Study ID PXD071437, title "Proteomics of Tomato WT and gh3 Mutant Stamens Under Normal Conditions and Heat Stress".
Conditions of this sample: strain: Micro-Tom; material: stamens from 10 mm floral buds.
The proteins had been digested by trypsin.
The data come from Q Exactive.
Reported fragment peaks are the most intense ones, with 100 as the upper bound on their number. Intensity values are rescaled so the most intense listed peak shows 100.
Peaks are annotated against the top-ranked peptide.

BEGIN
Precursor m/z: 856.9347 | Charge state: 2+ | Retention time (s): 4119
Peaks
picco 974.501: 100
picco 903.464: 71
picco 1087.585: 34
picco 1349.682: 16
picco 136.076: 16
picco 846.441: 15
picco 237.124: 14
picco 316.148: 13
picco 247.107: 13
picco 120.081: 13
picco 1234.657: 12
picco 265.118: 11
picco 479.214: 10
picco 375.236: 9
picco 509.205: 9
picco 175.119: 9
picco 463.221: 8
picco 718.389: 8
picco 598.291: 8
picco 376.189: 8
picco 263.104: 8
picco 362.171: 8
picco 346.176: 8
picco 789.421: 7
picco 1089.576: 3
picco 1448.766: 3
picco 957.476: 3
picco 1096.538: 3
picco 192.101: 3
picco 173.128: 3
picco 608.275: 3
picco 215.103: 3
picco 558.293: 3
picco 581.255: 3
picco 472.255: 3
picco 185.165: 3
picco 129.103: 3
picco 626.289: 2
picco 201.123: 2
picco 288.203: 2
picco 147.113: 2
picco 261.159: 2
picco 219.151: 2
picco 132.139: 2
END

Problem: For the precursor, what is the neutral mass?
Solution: Result 1711.855 Da; calc: (m/z − 1.00728) × 2.

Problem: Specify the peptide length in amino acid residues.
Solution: Residues: 16.

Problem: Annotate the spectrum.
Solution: 175.119 y1, 288.203 y2, 375.236 y3, 718.389 y6, 789.421 y7, 846.441 y8, 903.464 y9, 974.501 y10, 1087.585 y11, 1234.657 y12, 1349.682 y13, 265.118 b2, 479.214 b4, 626.289 b5, 1096.538 b11, 472.255 y4-NH3, 957.476 y10-NH3, 247.107 b2-H2O, 346.176 b3-H2O, 608.275 b5-H2O, 237.124 a2, 598.291 a5, 173.128 internal TV-CO, 201.123 internal TV, 215.103 internal VD, 261.159 internal FI, 263.104 internal DF, 316.148 internal TVD, 362.171 internal VDF, 376.189 internal DFI, 463.221 internal TVDF, 120.081 immonium F, 136.076 immonium Y

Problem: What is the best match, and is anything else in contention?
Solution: YTVDFIAGGATQNSIR - almost certain

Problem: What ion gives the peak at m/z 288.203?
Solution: The ion y2 gives the peak at m/z 288.203; it corresponds to the last 2 residues (IR), charge 1+.

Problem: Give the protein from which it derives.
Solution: Adenosine kinase (A0A3Q7IN91), residues 63 to 78.

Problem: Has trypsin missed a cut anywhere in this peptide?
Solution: Count: 0.

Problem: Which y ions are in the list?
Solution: y1, y2, y3, y6, y7, y8, y9, y10, y11, y12 and y13.